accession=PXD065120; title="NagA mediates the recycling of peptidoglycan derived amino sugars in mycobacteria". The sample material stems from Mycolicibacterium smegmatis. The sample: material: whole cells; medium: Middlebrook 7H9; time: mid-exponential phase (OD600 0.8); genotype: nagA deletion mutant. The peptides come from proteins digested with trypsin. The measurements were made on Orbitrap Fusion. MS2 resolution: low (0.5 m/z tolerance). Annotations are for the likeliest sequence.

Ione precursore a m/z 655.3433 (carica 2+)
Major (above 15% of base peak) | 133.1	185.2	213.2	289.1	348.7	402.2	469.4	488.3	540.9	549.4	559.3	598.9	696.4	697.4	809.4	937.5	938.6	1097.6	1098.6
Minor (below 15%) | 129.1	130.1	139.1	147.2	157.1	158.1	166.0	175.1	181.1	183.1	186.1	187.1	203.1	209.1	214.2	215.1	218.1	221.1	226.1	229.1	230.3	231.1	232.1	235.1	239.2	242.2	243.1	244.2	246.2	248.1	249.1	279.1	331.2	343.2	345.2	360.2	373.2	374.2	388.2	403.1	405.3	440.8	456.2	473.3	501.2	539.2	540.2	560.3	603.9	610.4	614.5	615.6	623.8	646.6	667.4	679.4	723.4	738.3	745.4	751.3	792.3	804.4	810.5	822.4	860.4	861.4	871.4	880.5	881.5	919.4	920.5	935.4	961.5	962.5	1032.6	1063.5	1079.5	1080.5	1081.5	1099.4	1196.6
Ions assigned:
- 175.1: y(1)
- 246.2: y(2)
- 360.2: y(3)
- 488.3: y(4)
- 559.3: y(5)
- 696.4: y(6)
- 348.7: y(6)++
- 809.4: y(7)
- 880.5: y(8)
- 937.5: y(9)
- 469.4: y(9)++
- 1097.6: y(10)
- 549.4: y(10)++
- 1196.6: y(11)
- 598.9: y(11)++
- 213.2: b(2)
- 373.2: b(3)
- 501.2: b(5)
- 614.5: b(6)
- 751.3: b(7)
- 822.4: b(8)
- 229.1: y(2)-NH3
- 343.2: y(3)-NH3
- 679.4: y(6)-NH3
- 1079.5: y(10)-H2O
- 1080.5: y(10)-NH3
- 804.4: b(8)-H2O
- 185.2: a(2)
- 345.2: a(3)
- 402.2: a(4)
- 473.3: a(5)
- 560.3: y(5) M+1
- 697.4: y(6) M+1
- 810.5: y(7) M+1
- 881.5: y(8) M+1
- 938.6: y(9) M+1
- 1081.5: y(10)-NH3 M+1
- 1098.6: y(10) M+1
Possible identities:
1. LVC(cam)GAIHAQNAR (confidence 99%)
PTMs: carbamidomethylation on C3 | Chemical formula: C54H92N20O16S | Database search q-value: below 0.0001 | Protein's organism: Mycolicibacterium smegmatis | Observed mass: 1308.672 Da | Order not fixed by the main ion series: none